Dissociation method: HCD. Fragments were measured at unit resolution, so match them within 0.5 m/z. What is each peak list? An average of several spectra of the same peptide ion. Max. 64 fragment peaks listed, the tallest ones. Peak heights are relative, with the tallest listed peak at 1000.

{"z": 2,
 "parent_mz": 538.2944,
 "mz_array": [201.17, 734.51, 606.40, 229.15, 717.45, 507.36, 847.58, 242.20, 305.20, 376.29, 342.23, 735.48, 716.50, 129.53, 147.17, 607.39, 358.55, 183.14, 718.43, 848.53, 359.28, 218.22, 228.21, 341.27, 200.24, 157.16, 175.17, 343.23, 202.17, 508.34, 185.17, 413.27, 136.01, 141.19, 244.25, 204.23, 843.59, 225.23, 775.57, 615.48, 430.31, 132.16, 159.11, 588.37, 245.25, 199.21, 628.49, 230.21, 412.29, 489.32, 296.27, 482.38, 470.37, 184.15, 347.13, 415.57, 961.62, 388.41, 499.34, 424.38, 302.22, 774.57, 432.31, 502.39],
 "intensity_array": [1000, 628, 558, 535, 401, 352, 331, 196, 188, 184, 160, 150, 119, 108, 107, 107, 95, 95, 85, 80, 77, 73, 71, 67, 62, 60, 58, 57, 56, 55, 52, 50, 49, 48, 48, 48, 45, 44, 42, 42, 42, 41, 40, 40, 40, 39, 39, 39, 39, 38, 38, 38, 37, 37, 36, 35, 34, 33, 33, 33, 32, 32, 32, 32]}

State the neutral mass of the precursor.
1074.574 Da = 2 × (m/z − 1.00728).

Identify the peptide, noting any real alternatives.
- DLIQVMASAK 99%

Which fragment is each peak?
147.17 [y1], 200.24 [y2-H2O], 201.17 [a2], 218.22 [y2], 229.15 [b2], 305.20 [y3], 342.23 [b3], 376.29 [y4], 424.38 [y8++], 470.37 [b4], 489.32 [y5-H2O], 507.36 [y5], 508.34 [y5 isotope], 588.37 [y6-H2O], 606.40 [y6], 607.39 [y6 isotope], 716.50 [y7-H2O], 717.45 [y7-NH3], 718.43 [y7-NH3 isotope], 734.51 [y7], 735.48 [y7 isotope], 847.58 [y8], 848.53 [y8 isotope]

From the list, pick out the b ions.
b2, b3 and b4.

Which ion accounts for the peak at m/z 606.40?
The ion observed at m/z 606.40 is y6. It represents the last 6 residues (VMASAK), charge 1+.